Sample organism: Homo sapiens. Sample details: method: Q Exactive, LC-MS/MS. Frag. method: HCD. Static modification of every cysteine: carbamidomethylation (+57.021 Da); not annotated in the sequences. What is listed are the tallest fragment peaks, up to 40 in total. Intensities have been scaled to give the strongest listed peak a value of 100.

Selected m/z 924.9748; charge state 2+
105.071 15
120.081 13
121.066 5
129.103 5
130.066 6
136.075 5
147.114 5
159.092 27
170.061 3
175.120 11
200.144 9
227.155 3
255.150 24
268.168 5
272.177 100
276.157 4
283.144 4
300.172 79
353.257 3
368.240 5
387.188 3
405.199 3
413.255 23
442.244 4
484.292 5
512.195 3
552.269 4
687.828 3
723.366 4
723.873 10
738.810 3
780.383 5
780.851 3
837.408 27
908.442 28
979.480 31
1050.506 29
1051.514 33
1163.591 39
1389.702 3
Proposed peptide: (ac)-STRWLLAAAGVEFEEK
Estimated confidence: 90%
Not ruled out: none
Error: -3.6 ppm
Matched intensity: 38%
Bond coverage: 9 of 15
Taxon: Homo sapiens
Ions assigned: y1 147.11 | y2 276.16 | y3 405.20 | y4 552.27 | y6 780.38 | y7 837.41 | y8 908.44 | y9 979.48 | y11 1163.59 | y1-H2O 129.10 | y3-H2O 387.19 | y13-NH3^2+ 723.37 | int(WLL) 413.26 | int(WLLA) 484.29 | imm F 120.08 | imm W 159.09